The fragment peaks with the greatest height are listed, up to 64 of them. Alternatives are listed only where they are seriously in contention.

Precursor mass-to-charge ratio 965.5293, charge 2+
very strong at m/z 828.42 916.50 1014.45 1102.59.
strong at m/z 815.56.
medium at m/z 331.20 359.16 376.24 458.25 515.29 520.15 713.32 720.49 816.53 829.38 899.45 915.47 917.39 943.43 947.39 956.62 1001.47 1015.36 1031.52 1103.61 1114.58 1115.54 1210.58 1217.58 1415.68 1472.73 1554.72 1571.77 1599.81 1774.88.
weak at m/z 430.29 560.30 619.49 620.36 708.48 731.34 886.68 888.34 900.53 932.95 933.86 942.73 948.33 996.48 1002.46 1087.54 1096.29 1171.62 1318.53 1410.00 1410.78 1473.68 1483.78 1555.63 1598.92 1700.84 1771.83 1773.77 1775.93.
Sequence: (tmt)-EVGPTN(deam)ADPVC(cam)LAK(tmt)
Confidence: firm
Molecular formula: C78[13C]8H142N18[15N]2O27S
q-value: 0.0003
From protein: Ceruloplasmin (CP, P00450)
Location: 524-537
Protein's organism: Homo sapiens
Residues the ladder does not order: P9-V10
Fragment ions: a1 331.20 | b1 359.16 | y1 376.24 | b2 458.25 | b3 515.29 | y3 560.30 | y11 2+ 708.48 | b5 713.32 | y4 720.49 | b6 828.42 | b6 M+1 829.38 | y6 916.50 | y6 M+1 917.39 | prec-H2O 2+ 956.62 | b8-H2O 996.48 | b8 1014.45 | b8 M+1 1015.36 | y7 1031.52 | y8 1102.59 | y8 M+1 1103.61 | b10 1210.58 | y9 1217.58 | y10 1318.53 | y11 1415.68 | y12 1472.73 | y12 M+1 1473.68 | b12 1483.78 | y13 1571.77

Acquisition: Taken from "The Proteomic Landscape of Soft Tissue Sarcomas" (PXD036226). Material from Homo sapiens was analysed. Enzyme used for proteolysis: trypsin. MS instrument: Orbitrap Fusion Lumos | fragmentation: CID. MS2 resolution: low (0.5 m/z tolerance).